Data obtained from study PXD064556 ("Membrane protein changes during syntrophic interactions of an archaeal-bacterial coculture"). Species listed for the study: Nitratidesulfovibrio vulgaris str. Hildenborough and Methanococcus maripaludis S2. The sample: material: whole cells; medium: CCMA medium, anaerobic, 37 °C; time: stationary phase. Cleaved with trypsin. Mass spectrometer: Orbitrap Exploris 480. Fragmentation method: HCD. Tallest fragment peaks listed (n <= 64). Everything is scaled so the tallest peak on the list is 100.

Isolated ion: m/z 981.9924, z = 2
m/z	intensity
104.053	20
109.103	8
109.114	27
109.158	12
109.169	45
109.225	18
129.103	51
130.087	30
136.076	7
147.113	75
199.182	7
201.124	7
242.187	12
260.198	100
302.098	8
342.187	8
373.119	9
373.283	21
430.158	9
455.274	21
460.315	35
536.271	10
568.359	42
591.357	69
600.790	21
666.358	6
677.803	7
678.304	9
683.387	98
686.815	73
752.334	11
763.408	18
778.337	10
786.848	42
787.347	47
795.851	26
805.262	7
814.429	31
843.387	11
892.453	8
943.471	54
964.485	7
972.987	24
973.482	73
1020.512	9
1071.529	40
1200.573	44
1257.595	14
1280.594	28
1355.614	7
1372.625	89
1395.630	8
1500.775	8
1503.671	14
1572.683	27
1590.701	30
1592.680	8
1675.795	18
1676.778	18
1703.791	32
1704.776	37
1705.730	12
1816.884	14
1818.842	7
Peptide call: RGQILDMEQEGDMSIIK - very high
Theoretical neutral mass: 1961.9550 Da
Mass error: +7.7 ppm
Intensity explained: 84%
Bonds covered: 14 of 16
Protein match: Elongation factor 2 (fusA, Q6LXI2)
Position in protein: 655-671
Residues whose order the peaks leave open: R1-Q3
Labelled peaks: {"104.053": "imm M", "129.103": "y1-H2O", "130.087": "y1-NH3", "147.113": "y1", "201.124": "int(SI)", "242.187": "y2-H2O", "260.198": "y2", "302.098": "int(EGD)", "342.187": "b3", "373.283": "y3", "430.158": "int(QEGD)", "455.274": "b4", "460.315": "y4", "536.271": "b9 2+", "568.359": "b5", "591.357": "y5", "600.790": "b10 2+", "666.358": "b6-NH3", "677.803": "b12-H2O 2+", "678.304": "b12-NH3 2+", "683.387": "b6", "686.815": "b12 2+", "752.334": "b13 2+", "763.408": "y7", "786.848": "b14-H2O 2+", "787.347": "b14-H2O 2+ isotope", "795.851": "b14 2+", "814.429": "b7", "843.387": "b15-H2O 2+", "892.453": "y8", "943.471": "b8", "972.987": "prec-H2O 2+", "973.482": "prec-NH3 2+", "1020.512": "y9", "1071.529": "b9", "1200.573": "b10", "1257.595": "b11", "1280.594": "y11", "1372.625": "b12", "1395.630": "y12", "1503.671": "b13", "1572.683": "b14-H2O", "1590.701": "b14", "1675.795": "a15", "1703.791": "b15"}